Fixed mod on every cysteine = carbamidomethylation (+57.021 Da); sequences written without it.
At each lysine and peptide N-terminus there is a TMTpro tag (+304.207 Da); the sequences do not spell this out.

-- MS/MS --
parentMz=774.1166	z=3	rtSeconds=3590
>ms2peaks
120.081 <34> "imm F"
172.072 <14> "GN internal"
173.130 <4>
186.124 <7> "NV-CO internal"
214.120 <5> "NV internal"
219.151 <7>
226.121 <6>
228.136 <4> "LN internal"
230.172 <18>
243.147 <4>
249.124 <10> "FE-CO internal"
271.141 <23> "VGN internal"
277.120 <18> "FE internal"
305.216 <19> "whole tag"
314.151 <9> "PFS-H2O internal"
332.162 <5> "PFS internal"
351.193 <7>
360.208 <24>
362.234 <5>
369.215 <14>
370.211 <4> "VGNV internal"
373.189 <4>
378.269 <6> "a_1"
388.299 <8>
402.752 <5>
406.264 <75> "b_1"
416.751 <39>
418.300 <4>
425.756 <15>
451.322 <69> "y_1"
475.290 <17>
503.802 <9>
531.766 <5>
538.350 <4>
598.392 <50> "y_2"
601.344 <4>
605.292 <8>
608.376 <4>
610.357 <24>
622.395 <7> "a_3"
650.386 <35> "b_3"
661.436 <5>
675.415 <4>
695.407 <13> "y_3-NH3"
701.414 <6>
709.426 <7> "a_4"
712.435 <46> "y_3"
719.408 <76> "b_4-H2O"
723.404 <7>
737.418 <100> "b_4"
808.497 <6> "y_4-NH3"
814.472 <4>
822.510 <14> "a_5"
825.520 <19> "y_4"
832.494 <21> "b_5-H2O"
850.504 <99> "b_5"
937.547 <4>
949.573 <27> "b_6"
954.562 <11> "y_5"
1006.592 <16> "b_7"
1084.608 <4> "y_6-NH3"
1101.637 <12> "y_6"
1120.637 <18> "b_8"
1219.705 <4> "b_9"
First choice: TPFSLVGNVFELNFK
Probability: 0.99
Other possibilities: none
Mods: only the fixed ones
Elemental formula: C98[13C]14H172N20[15N]4O28
Theoretical neutral mass: 2319.3124 Da
Bonds covered: 13 of 14
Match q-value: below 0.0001
Organism: Mus musculus
Observed mass: 2319.328 Da
Order not fixed by the main ion series: P2-F3

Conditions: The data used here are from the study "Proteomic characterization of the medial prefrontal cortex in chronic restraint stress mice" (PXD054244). The sample was prepared from Mus musculus. Proteins were proteolysed with trypsin. Spectra were acquired on Orbitrap Fusion Lumos.